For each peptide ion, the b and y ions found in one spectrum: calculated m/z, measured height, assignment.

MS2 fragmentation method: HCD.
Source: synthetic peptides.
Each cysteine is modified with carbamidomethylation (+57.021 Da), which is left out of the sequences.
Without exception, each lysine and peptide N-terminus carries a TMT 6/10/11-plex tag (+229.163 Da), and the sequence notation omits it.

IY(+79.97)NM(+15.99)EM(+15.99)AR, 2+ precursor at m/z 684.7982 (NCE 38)
175.119 100 y1
246.156 32 y2
343.254 38 b1
393.191 13 y3
522.234 5 y4
586.284 12 b2
700.327 37 b3
847.362 8 b4
976.405 16 b5

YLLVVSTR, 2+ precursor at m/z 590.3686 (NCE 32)
175.119 99 y1
276.167 9 y2
393.234 52 b1
462.267 16 y4
506.318 42 b2
561.336 36 y5
619.402 79 b3
674.420 44 y6
718.470 100 b4
787.504 64 y7
817.539 66 b5
904.570 34 b6

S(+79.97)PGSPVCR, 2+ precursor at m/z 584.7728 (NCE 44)
175.119 100 y1
335.150 12 y2
397.169 36 b1
434.218 3 y3
531.271 40 y4
551.243 5 b3
618.303 12 y5
638.275 4 b4
675.324 20 y6
772.377 75 y7
834.396 4 b6

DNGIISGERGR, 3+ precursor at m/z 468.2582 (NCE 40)
175.119 46 y1
194.624 9 y3²⁺
232.140 11 y2
259.146 1 y4²⁺
287.656 3 y5²⁺
331.172 5 y6²⁺
345.197 18 b1
387.714 6 y7²⁺
388.242 2 y3
459.240 21 b2
472.767 4 y9²⁺
516.262 100 b3
529.789 22 y10²⁺
574.306 5 y5
586.317 2 b9²⁺
629.346 36 b4
661.338 11 y6
742.430 4 b5
774.422 7 y7
829.462 2 b6

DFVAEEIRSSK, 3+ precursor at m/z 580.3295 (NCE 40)
345.197 41 b1
353.724 6 y4²⁺
376.276 15 y1
410.266 65 y5²⁺
463.308 18 y2
474.787 14 y6²⁺
492.266 36 b2
550.340 45 y3
574.827 6 y8²⁺
591.334 33 b3
595.324 6 b8²⁺
624.361 7 y9²⁺
662.371 35 b4
697.896 27 y10²⁺
791.414 100 b5
920.456 25 b6
1033.540 4 b7
1148.647 5 y8

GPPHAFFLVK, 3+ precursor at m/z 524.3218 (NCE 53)
287.192 100 b1
309.682 23 b4²⁺
345.200 4 b5²⁺
376.276 11 y1
384.244 35 b2
475.344 5 y2
481.297 3 b3
588.428 2 y3
618.356 1 b4

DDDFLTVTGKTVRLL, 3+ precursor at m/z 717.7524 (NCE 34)
132.102 3 y1
245.186 7 y2
345.197 31 b1
401.287 7 y3
460.224 45 b2
479.834 3 y6²⁺
500.355 7 y4
508.345 10 y7²⁺
558.869 18 y8²⁺
575.251 100 b3
601.403 9 y5
608.403 12 y9²⁺
658.927 18 y10²⁺
715.469 13 y11²⁺
722.319 63 b4
775.927 10 b10²⁺
789.003 55 y12²⁺
826.451 7 b11²⁺
835.404 30 b5
846.516 22 y13²⁺
875.985 10 b12²⁺
904.030 13 y14²⁺
936.451 18 b6
1015.683 12 y7
1035.520 6 b7
1116.730 21 y8
1215.799 7 y9
1316.846 10 y10
1429.930 3 y11

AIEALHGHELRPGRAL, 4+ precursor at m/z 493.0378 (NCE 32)
132.102 4 y1
257.161 3 y5²⁺
301.207 4 b1
335.211 6 y6²⁺
369.212 2 y10³⁺
391.753 56 y7²⁺
414.291 7 b2
414.899 51 y11³⁺
432.761 9 b6²⁺
452.593 2 y12³⁺
456.275 5 y8²⁺
461.271 6 b7²⁺
476.272 11 y13³⁺
486.279 6 b11³⁺
513.314 13 y5
524.804 15 y9²⁺
529.801 5 b8²⁺
543.334 25 b3
553.315 100 y10²⁺
556.981 4 y15³⁺
594.322 26 b9²⁺
614.371 45 b4
621.844 65 y11²⁺
678.386 7 y12²⁺
713.905 4 y13²⁺
727.455 38 b5
778.426 3 y14²⁺

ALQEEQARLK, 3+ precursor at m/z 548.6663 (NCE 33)
301.207 41 b1
323.234 5 y3²⁺
358.753 11 y4²⁺
376.276 78 y1
414.291 40 b2
422.782 75 y5²⁺
487.303 100 y6²⁺
489.360 72 y2
542.350 51 b3
551.825 13 y7²⁺
578.320 34 b8²⁺
615.854 14 y8²⁺
671.393 74 b4
672.396 76 y9²⁺
800.435 49 b5
928.494 9 b6
999.531 5 b7

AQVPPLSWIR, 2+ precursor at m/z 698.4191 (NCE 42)
175.119 34 y1
288.203 6 y2
301.207 42 b1
429.266 100 b2
434.756 1 y7²⁺
474.282 5 y3
528.334 72 b3
561.314 5 y4
625.387 3 b4
674.398 2 y5
771.451 10 y6
835.524 5 b6
868.504 55 y7
922.556 9 b7
967.572 10 y8
1095.631 9 y9
1108.635 1 b8

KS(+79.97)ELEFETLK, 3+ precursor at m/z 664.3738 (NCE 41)
294.218 24 b1²⁺
376.276 100 y1
377.717 9 b2²⁺
442.238 12 b3²⁺
489.360 46 y2
498.780 3 b4²⁺
563.302 5 b5²⁺
587.428 12 b1
590.407 44 y3
719.450 19 y4
866.518 16 y5
995.561 7 y6
996.553 4 b4